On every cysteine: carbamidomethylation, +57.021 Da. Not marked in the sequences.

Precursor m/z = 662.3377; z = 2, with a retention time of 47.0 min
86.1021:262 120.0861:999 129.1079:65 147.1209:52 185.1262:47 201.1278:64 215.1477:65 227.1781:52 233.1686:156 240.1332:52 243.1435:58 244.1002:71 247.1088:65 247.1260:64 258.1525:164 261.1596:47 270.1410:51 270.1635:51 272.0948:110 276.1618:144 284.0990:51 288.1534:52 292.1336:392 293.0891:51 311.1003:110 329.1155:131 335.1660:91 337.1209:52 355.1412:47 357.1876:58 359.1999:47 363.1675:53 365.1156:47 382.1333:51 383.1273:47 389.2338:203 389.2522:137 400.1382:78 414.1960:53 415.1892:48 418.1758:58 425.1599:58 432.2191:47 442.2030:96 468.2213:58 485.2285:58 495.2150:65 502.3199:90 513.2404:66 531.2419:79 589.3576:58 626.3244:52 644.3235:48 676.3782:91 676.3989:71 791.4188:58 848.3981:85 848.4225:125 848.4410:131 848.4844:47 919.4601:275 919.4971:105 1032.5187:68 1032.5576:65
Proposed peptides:
1) SGFIAGDSSLLEK (possible)
2) SGFIAGDSSILEK (possible)
Explained peaks (first sequence): 276.1618 -> y2 | 389.2338 -> y3 | 502.3199 -> y4 | 589.3576 -> y5 | 676.3782 -> y6 | 791.4188 -> y7 | 848.4410 -> y8 | 919.4601 -> y9 | 1032.5576 -> y10 | 292.1336 -> b3 | 258.1525 -> y2-H2O | 270.1410 -> internal SSL-H2O | 288.1534 -> internal SSL

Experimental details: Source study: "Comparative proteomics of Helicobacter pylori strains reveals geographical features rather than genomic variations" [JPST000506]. The sample: organism: Helicobacter pylori. Protease used: trypsin.